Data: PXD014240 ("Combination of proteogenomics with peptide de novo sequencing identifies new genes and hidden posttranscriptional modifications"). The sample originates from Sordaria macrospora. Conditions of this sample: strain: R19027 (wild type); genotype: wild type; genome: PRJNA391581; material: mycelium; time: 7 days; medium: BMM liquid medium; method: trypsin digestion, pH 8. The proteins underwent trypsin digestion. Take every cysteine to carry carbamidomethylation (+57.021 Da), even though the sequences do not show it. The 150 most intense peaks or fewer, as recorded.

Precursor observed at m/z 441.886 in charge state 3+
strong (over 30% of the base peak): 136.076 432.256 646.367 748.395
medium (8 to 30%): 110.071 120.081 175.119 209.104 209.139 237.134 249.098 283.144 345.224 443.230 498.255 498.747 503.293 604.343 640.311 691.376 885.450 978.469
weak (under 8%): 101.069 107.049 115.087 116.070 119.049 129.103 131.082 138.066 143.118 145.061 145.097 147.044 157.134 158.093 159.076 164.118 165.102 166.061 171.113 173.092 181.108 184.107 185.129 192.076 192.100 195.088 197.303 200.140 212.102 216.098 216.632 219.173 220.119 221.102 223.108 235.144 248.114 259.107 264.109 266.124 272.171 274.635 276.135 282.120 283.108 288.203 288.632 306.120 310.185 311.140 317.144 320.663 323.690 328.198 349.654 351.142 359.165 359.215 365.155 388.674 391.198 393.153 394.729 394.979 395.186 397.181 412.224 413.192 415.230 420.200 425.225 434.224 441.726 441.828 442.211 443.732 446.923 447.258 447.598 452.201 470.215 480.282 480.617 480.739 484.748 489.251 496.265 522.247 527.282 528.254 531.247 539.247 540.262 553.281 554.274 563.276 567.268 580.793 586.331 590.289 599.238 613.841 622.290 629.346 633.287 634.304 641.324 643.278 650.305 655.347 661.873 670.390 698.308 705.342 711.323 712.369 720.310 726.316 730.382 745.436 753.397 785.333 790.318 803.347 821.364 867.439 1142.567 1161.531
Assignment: YFQHGSTASGLR
How sure: 99%
Also possible: none
Mods: none
Elemental formula: C58H86N18O18
Intensity explained: 54%
From protein: Protein YOP1 (SMACR_06633, A0A8S8ZLR5)
Location: 148-159
Precursor neutral mass: 1322.636 Da
Peak identities:
101.07 → Q immonium
110.07 → H immonium
120.08 → F immonium
131.08 → int AS-CO
136.08 → Y immonium
143.12 → int GL-CO
145.06 → int GS
145.10 → int TA-CO
158.09 → y1-NH3
159.08 → int AS
171.11 → int GL
173.09 → int TA
175.12 → y1
195.09 → int HG
216.10 → int ASG
216.63 → y4 2+
264.11 → int HGS-H2O
266.12 → int QH
276.14 → int FQ
282.12 → int HGS
283.14 → a2
288.20 → y2
288.63 → b4 2+
311.14 → b2
317.14 → b5 2+
328.20 → y3-NH3
345.22 → y3
413.19 → int FQH
415.23 → y4-NH3
432.26 → y4
434.22 → y9-H2O 2+
470.22 → int FQHG
498.26 → y10-H2O 2+
498.75 → y10-NH3 2+
503.29 → y5
580.79 → y11 2+
586.33 → y6-H2O
604.34 → y6
691.38 → y7
720.31 → b6
730.38 → y8-H2O
748.40 → y8
803.35 → b7-H2O
821.36 → b7
867.44 → y9-H2O
885.45 → y9
1142.57 → y11-H2O